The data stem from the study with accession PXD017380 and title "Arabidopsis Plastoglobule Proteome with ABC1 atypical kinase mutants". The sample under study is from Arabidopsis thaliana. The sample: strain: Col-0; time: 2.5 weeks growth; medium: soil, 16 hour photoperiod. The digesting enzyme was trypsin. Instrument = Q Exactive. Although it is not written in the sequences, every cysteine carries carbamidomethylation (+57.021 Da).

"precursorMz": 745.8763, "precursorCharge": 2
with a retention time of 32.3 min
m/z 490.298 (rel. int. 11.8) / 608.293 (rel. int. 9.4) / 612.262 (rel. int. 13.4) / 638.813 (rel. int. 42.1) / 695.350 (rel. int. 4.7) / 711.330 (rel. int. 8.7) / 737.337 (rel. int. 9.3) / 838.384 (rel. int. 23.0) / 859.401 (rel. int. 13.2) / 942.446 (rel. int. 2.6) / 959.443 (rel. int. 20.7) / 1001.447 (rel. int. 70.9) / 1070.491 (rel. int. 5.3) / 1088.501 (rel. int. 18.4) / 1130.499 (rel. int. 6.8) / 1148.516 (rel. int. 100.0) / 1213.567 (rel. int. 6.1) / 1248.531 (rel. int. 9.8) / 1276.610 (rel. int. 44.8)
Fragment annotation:
ion	m/z
y5	608.293
y6	737.337
y7	838.384
y8	1001.447
y9	1148.516
y10	1276.610
y10^2+	638.813
y11^2+	695.350
b4	490.298
y9-H2O	1130.499
Top candidate: TIKFYTECLGMK, probability 0.99
Chemical formula: C67H107N15O19S2; Calculated mass: 1489.7309 Da; Mass error: +4.8 ppm; Bond coverage: 7 of 11; Order not shown by the fragments: C8-K12